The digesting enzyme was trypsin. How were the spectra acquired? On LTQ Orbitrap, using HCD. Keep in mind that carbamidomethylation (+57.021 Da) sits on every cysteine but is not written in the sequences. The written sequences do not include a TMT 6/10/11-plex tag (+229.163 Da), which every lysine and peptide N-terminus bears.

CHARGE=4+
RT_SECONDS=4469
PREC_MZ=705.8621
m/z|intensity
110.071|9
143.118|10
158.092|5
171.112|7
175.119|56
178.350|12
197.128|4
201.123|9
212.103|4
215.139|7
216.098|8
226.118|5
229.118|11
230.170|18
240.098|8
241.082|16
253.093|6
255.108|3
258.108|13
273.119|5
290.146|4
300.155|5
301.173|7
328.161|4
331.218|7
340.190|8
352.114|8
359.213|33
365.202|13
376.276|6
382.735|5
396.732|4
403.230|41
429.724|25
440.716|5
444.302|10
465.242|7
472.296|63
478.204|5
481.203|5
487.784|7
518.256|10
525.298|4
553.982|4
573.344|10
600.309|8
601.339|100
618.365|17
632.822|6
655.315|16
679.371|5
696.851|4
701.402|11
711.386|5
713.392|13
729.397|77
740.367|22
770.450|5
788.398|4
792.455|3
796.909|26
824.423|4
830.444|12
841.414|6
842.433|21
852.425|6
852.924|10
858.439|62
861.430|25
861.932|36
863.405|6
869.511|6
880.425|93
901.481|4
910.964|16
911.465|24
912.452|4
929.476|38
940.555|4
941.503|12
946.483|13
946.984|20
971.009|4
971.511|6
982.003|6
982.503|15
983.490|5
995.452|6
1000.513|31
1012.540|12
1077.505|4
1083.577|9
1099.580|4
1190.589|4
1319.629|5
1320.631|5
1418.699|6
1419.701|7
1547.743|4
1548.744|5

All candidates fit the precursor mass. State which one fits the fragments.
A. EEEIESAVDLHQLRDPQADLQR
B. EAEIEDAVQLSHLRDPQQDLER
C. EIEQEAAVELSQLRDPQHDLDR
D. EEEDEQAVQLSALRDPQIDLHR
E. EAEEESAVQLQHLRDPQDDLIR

EIEQEAAVELSQLRDPQHDLDR, labeled C.

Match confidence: almost certain
Identified fragments:
175.119 → y1 +R
290.146 → y2 +D
403.230 → y3 +L
518.256 → y4 +D
655.315 → y5 +H
328.161 → y5^2
880.425 → y7 +PQ
440.716 → y7^2
995.452 → y8 +D
632.822 → y10^2 +LR
696.851 → y11^2 +Q
740.367 → y12^2 +S
796.909 → y13^2 +L
861.430 → y14^2 +E
910.964 → y15^2 +V
946.483 → y16^2 +A
982.003 → y17^2 +A
359.213 → b1 +E
472.296 → b2 +I
601.339 → b3 +E
729.397 → b4 +Q
858.439 → b5 +E
929.476 → b6 +A
1000.513 → b7 +A
1099.580 → b8 +V
971.009 → b15^2
158.092 → y1-NH3
273.119 → y2-NH3
863.405 → y7-NH3
788.398 → y13-NH3^2
852.425 → y14-H2O^2
852.924 → y14-NH3^2
711.386 → b4-H2O
841.414 → b5-NH3
911.465 → b6-H2O
912.452 → b6-NH3
982.503 → b7-H2O
983.490 → b7-NH3
331.218 → a1
444.302 → a2
573.344 → a3
701.402 → a4
830.444 → a5
901.481 → a6
143.118 → int AV-CO
171.112 → int AV
201.123 → int LS
216.098 → int SQ
226.118 → int PQ
229.118 → int VE
240.098 → int EQ-H2O
253.093 → int HD
258.108 → int EQ
300.155 → int AVE
478.204 → int DPQH
481.203 → int HDLD
110.071 → immonium H
230.170 → cleaved tag
861.932 → y14^2 isotope
946.984 → y16^2 isotope
971.511 → b15^2 isotope